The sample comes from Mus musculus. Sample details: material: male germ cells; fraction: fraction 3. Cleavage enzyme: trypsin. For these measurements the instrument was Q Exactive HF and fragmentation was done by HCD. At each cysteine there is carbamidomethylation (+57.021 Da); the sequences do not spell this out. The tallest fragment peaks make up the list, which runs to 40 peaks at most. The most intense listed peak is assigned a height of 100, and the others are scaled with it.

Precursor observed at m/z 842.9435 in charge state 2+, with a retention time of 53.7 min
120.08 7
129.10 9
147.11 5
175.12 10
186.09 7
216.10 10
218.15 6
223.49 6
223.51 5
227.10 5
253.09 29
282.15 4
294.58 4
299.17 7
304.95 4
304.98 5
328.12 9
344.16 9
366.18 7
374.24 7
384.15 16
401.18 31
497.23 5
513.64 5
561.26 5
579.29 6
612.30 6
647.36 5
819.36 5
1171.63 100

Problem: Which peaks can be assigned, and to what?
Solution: 147.11 [y(1)], 218.15 [y(2)], 374.24 [y(4)], 647.36 [y(7)], 1171.63 [y(12)], 216.10 [b(2)], 344.16 [b(3)], 401.18 [b(4)], 129.10 [y(1)-H2O], 384.15 [b(4)-NH3], 497.23 [b(5)-NH3], 186.09 [internal-QG], 227.10 [internal-PE], 299.17 [internal-QGI]

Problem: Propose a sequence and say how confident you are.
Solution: {"TNQGIPELNASSVGVAK": "99%"}